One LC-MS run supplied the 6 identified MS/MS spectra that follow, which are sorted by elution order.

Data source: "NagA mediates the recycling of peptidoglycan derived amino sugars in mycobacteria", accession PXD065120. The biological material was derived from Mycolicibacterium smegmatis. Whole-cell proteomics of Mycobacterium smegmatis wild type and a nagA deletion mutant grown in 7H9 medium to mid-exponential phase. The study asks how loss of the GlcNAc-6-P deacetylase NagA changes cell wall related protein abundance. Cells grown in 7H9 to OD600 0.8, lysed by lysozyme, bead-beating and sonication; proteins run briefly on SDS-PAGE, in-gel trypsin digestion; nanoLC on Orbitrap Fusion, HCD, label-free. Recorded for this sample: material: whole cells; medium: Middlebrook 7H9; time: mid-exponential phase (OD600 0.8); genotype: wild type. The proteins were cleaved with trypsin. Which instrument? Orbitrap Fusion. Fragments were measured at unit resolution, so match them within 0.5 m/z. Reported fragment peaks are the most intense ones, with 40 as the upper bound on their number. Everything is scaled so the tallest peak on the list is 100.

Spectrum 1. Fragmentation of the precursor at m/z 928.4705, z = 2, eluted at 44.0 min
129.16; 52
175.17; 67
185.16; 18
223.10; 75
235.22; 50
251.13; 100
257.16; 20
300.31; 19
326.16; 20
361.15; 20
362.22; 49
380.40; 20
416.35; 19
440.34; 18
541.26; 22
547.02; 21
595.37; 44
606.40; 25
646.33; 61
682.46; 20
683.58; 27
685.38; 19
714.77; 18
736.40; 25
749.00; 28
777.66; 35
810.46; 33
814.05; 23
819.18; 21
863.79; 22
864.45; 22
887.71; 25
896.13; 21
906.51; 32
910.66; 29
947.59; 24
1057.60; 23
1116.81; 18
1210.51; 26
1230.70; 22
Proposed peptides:
  HLEAGYEFVNTPHITK (0.90)
Modified residues: none | Formula: C85H126N22O25 | Mass error: -0.0 ppm
Fragment assignments: [(361.15, "y3"), (595.37, "y5"), (810.46, "y7"), (251.13, "b2"), (380.40, "b3"), (947.59, "b8"), (129.16, "y1-H2O"), (362.22, "b3-H2O"), (223.10, "a2")]

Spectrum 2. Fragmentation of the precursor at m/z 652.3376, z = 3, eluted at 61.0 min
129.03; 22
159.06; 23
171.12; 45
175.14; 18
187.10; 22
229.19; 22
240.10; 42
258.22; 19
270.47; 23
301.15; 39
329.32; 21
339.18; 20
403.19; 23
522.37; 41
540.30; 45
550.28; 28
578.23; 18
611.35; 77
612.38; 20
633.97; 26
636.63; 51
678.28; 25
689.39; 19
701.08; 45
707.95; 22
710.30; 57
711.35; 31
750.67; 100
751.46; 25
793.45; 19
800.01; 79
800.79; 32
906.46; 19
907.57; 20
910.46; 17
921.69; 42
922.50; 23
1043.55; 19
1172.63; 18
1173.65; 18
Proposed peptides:
  DGQIKFPDGSSIVAHVER (0.90)
Modified residues: none | Formula: C85H135N25O28 | Mass error: +0.1 ppm
Fragment assignments: [(175.14, "y1"), (403.19, "y3"), (540.30, "y4"), (611.35, "y5"), (710.30, "y6"), (910.46, "y8"), (633.97, "y12(2+)"), (301.15, "b3"), (689.39, "b6"), (612.38, "y5 M+1"), (711.35, "y6 M+1")]

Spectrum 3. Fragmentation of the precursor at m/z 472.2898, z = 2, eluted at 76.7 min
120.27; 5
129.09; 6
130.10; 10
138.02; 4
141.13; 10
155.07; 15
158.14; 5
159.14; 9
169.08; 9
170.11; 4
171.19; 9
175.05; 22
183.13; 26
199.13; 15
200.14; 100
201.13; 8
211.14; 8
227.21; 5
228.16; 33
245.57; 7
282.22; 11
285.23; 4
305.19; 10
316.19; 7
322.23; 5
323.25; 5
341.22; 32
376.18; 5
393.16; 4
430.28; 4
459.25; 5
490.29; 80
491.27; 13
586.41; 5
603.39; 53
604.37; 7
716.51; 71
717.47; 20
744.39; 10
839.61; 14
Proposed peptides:
  NLLLPAFR (0.99)
Modified residues: none | Formula: C45H74N12O10 | Mass error: -0.0 ppm
Fragment assignments: [(175.05, "y1"), (322.23, "y2"), (393.16, "y3"), (490.29, "y4"), (245.57, "y4(2+)"), (603.39, "y5"), (716.51, "y6"), (228.16, "b2"), (341.22, "b3"), (158.14, "y1-NH3"), (305.19, "y2-NH3"), (376.18, "y3-NH3"), (586.41, "y5-NH3"), (211.14, "b2-NH3"), (323.25, "b3-H2O"), (200.14, "a2"), (491.27, "y4 M+1"), (717.47, "y6 M+1")]

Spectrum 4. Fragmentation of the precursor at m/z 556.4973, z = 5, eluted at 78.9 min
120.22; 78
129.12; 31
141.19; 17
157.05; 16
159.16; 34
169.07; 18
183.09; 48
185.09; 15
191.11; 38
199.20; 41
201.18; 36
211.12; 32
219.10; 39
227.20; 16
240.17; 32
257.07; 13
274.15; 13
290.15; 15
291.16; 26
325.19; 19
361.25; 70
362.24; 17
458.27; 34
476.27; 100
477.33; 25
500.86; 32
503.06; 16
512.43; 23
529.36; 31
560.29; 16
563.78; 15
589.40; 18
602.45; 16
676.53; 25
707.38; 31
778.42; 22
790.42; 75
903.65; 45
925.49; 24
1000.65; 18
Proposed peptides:
  LIDKVFTHWGISHTPAALSDLDSVR (0.90)
Modified residues: none | Formula: C126H196N34O37 | Mass error: +0.0 ppm
Fragment assignments: [(274.15, "y2"), (361.25, "y3"), (476.27, "y4"), (589.40, "y5"), (227.20, "b2"), (512.43, "b13(3+)"), (157.05, "y1-H2O"), (257.07, "y2-NH3"), (199.20, "a2"), (120.22, "immonium F"), (159.16, "immonium W"), (362.24, "y3 M+1"), (477.33, "y4 M+1")]

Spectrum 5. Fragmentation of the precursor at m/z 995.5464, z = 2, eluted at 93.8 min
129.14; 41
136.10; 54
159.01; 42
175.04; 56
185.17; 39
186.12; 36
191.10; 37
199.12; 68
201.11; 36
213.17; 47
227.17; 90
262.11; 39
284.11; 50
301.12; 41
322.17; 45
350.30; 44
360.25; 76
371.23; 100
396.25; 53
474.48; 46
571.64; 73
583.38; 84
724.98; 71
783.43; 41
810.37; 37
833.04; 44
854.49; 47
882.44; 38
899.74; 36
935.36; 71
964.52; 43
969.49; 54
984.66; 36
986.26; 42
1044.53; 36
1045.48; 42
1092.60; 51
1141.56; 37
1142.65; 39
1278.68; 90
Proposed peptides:
  LIVTDGIADKFTEALVER (0.90)
Modified residues: none | Formula: C89H148N22O29 | Mass error: -0.0 ppm
Fragment assignments: [(175.04, "y1"), (964.52, "y8"), (1092.60, "y9"), (1278.68, "y11"), (724.98, "y13(2+)"), (833.04, "y15(2+)"), (882.44, "y16(2+)"), (227.17, "b2"), (783.43, "b8"), (199.12, "a2"), (986.26, "precursor-H2O(2+)")]

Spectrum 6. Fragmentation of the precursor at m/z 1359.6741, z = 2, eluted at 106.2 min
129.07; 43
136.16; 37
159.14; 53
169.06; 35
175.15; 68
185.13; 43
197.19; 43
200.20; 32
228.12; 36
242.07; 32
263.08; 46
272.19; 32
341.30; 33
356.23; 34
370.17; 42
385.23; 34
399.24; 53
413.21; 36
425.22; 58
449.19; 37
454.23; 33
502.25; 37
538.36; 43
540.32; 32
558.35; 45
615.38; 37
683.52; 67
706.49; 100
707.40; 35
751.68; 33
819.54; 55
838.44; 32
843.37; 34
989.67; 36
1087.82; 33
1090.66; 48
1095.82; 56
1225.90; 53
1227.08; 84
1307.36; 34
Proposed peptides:
  VYVADYSGQVNAFDVAAELPALYSR (0.90)
Modified residues: none | Formula: C124H184N30O39 | Mass error: -0.0 ppm
Fragment assignments: [(175.15, "y1"), (425.22, "y3"), (538.36, "y4"), (706.49, "y6"), (819.54, "y7"), (1090.66, "y10"), (263.08, "b2"), (136.16, "immonium Y"), (707.40, "y6 M+1")]